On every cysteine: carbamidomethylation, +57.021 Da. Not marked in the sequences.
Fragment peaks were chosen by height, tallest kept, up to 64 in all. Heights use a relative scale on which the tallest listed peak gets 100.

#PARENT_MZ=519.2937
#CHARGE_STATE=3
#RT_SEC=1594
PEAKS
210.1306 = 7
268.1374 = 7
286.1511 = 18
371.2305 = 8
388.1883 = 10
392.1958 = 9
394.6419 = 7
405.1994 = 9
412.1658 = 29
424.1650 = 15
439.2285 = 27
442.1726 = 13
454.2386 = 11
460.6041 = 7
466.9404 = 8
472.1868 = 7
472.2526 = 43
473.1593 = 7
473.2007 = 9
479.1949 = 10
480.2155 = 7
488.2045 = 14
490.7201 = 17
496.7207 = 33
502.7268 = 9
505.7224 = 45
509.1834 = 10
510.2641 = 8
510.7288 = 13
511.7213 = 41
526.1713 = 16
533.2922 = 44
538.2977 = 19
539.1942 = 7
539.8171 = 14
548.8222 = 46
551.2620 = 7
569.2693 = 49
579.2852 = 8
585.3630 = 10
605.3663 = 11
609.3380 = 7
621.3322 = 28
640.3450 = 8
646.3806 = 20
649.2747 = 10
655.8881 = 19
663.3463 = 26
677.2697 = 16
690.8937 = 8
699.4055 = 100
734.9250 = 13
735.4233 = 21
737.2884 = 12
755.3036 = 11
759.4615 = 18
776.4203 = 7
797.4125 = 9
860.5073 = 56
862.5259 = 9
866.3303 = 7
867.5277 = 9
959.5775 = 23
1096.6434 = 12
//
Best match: SASTIHVTILKEEK
How sure: 99%
Competing matches: nothing close
Modified residues: none; Molecular formula: C68H118N18O23; Precursor mass error: -1.6 ppm; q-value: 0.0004; Measured neutral mass: 1554.859 Da; Stretches of unproven order: E12-K14
Annotation:
  405.1994 y3 +EEK
  533.2922 y4 +K
  646.3806 y5 +L
  759.4615 y6 +I
  860.5073 y7 +T
  959.5775 y8 +V
  1096.6434 y9 +H
  548.8222 y9^2
  605.3663 y10^2 +I
  655.8881 y11^2 +T
  699.4055 y12^2 +S
  734.9250 y13^2 +A
  797.4125 b8
  371.2305 y6-18^2
  539.8171 y9-18^2
  690.8937 y12-17^2
  579.2852 b6-18
  439.2285 STIH internal
  735.4233 y13^2 isotope

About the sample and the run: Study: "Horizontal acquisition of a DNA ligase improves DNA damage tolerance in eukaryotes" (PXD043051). Biological source: Adineta vaga. Sample details: material: whole animal soluble protein extract. The protease here was trypsin. The spectra were recorded on timsTOF Pro.